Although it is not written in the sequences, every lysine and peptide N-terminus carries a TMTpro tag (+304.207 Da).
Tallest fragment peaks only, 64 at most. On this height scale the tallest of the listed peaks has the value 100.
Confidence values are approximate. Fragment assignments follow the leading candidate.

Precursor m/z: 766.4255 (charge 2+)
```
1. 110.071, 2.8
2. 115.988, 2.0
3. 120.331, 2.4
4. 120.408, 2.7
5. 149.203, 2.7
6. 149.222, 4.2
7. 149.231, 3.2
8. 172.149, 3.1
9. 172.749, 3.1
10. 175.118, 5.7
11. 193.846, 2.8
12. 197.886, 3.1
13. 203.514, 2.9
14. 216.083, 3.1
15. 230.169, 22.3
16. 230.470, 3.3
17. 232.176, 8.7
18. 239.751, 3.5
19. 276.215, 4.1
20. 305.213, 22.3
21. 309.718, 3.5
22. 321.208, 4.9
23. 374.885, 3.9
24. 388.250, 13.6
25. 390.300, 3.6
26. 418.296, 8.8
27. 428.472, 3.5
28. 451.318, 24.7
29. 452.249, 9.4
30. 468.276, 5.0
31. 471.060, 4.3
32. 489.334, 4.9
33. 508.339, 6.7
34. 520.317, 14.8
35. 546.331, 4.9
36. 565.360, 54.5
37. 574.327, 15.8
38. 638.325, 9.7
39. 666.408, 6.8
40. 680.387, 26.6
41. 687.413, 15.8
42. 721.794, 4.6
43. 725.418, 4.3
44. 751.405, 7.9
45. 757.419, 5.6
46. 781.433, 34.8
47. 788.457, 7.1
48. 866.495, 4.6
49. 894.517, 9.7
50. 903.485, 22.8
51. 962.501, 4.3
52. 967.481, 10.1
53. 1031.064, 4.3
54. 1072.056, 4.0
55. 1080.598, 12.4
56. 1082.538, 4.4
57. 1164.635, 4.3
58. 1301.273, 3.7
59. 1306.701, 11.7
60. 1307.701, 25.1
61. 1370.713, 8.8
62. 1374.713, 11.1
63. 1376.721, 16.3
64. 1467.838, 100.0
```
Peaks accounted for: 451.318 y1 +K | 508.339 y2 +G | 565.360 y3 +G | 680.387 y4 +N[+0.9840] | 781.433 y5 +T | 894.517 y6 +I | 1080.598 y7 +W | 452.249 b1 +M[+15.9949] | 638.325 b2 +W | 751.405 b3 +I | 967.481 b5 +TN[+0.9840] | 574.327 b2-CH4SO | 687.413 b3-CH4SO | 788.457 b4-CH4SO | 903.485 b5-CH4SO | 757.419 precursor-H2O++ | 305.213 whole tag
Ranked matches:
  M[+15.9949]WITN[+0.9840]GGK [0.99]
PTMs: oxidation on M1 and deamidation on N5; Monoisotopic mass: 1530.8361 Da; Share of listed intensity explained: 44%; Species: Mus musculus; Precursor neutral mass: 1530.836 Da; Residues the ladder does not order: none

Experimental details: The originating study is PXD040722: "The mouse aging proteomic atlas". The sample comes from Mus musculus. Conditions of this sample: strain: C57BL/6J; genotype: wild type; mixed in run: ages 6, 15, 24 and 30 months. The digestion used trypsin. Measured on Orbitrap Fusion Lumos.